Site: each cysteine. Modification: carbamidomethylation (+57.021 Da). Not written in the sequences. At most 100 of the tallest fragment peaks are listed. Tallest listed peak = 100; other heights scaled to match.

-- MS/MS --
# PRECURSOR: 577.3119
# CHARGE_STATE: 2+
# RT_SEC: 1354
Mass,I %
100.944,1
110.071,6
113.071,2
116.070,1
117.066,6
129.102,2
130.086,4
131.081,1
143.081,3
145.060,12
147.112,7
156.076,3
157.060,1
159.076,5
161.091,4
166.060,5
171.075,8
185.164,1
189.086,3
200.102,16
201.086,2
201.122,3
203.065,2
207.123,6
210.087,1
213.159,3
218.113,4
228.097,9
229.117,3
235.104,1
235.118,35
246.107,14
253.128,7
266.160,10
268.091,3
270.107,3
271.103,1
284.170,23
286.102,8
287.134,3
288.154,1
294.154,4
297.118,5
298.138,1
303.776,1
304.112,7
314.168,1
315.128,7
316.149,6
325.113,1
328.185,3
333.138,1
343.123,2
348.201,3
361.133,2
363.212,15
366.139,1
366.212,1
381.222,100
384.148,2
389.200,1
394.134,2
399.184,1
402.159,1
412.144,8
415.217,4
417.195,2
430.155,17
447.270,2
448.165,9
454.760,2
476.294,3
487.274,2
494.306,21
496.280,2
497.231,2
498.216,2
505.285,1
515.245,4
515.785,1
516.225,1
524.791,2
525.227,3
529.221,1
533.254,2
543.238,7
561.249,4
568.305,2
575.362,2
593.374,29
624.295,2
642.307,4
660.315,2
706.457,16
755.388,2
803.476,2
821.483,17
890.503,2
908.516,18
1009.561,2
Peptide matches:
1. SGTSDIVLPHK (prob. 99%)
Theoretical neutral mass: 1152.6139 Da
Share of listed intensity explained: 82%
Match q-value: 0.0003
Assigned peaks:
381.22: y3
235.12: internal-PH
593.37: y5
284.17: y2
494.31: y4
908.52: y8
821.48: y7
430.16: b5-H2O
706.46: y6
363.21: y3-H2O
246.11: b3
145.06: b2
266.16: y2-H2O
228.10: b3-H2O
448.17: b5
286.10: internal-TSD-H2O
171.08: internal-TS-H2O
315.13: b4-H2O
543.24: b6-H2O
304.11: internal-TSD
147.11: y1
207.12: internal-PH-CO
110.07: imm H
117.07: a2
316.15: internal-SDI
159.08: internal-GT
642.31: b7-H2O
161.09: internal-TS-CO
218.11: a3
415.22: internal-SDIV
130.09: y1-NH3
561.25: b6
476.29: y4-H2O
348.20: internal-LPH
189.09: internal-TS
201.12: internal-DI-CO
328.19: internal-DIV
213.16: internal-IV
229.12: internal-DI
1009.56: y9
524.79: y10-H2O++
755.39: b8-H2O
660.32: b7
361.13: internal-GTSD
496.28: y9-H2O++
533.25: a6
129.10: y1-H2O
890.50: y8-H2O
447.27: internal-VLPH
417.20: internal-TSDI
203.07: internal-SD
803.48: y7-H2O
568.31: p-H2O++
454.76: y8++
131.08: internal-GT-CO
185.16: internal-IV-CO
333.14: b4
298.14: internal-SDI-H2O
505.29: y9++

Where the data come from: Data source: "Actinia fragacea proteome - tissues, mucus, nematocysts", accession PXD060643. organism=Actinia fragacea. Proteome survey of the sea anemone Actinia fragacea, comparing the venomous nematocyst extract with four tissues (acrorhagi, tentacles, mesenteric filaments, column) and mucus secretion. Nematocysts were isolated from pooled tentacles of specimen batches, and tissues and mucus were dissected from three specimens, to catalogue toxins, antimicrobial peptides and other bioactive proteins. The digest was prepared with trypsin. Mass spectrometer: Q Exactive HF. Fragmentation method: HCD.